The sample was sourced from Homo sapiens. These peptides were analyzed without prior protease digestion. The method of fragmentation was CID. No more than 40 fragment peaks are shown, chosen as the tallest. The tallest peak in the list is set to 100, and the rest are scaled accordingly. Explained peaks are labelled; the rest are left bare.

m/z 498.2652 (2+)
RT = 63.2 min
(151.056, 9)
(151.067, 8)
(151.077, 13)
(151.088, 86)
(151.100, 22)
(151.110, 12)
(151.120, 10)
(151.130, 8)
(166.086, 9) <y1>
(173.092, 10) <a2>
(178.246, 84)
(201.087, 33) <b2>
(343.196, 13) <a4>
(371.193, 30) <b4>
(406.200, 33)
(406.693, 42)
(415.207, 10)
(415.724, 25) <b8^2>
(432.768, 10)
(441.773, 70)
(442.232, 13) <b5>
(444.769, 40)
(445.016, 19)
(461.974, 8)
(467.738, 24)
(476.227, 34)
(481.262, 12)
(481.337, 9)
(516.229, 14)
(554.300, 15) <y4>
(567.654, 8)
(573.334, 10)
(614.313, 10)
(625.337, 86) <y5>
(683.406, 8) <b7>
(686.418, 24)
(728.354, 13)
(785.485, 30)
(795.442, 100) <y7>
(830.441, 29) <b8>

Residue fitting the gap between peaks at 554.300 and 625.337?
The two peaks differ by 71.037; this matches alanine (A), residue mass 71.037.

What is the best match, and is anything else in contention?
1. AEGLAKLM(+15.99)F: 99%

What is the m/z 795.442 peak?
That's y7 at m/z 795.442, in other words the last 7 residues (GLAKLMF), charge 1+.